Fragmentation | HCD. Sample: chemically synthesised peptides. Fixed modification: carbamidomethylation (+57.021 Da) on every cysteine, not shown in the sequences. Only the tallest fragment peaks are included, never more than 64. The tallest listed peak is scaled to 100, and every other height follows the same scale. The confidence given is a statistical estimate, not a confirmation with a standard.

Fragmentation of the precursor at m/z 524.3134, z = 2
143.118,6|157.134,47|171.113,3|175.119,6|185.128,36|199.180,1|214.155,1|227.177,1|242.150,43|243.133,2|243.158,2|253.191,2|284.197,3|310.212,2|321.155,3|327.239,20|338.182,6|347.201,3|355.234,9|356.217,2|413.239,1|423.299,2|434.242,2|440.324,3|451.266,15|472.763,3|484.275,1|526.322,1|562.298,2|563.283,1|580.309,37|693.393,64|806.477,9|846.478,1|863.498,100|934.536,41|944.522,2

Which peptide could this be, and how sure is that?
LAGLLELYR (confidence 99%)

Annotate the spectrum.
175.119 → y1 +R
338.182 → y2 +Y
451.266 → y3 +L
580.309 → y4 +E
693.393 → y5 +L
347.201 → y5++
806.477 → y6 +L
863.498 → y7 +G
934.536 → y8 +A
185.128 → b2 +LA
242.150 → b3 +G
355.234 → b4 +L
321.155 → y2-NH3
434.242 → y3-NH3
562.298 → y4-H2O
563.283 → y4-NH3
846.478 → y7-NH3
157.134 → a2
214.155 → a3
327.239 → a4
143.118 → int GL-CO
171.113 → int GL
199.180 → int LL-CO
227.177 → int LL
243.133 → int LE
284.197 → int GLL
356.217 → int LLE
413.239 → int GLLE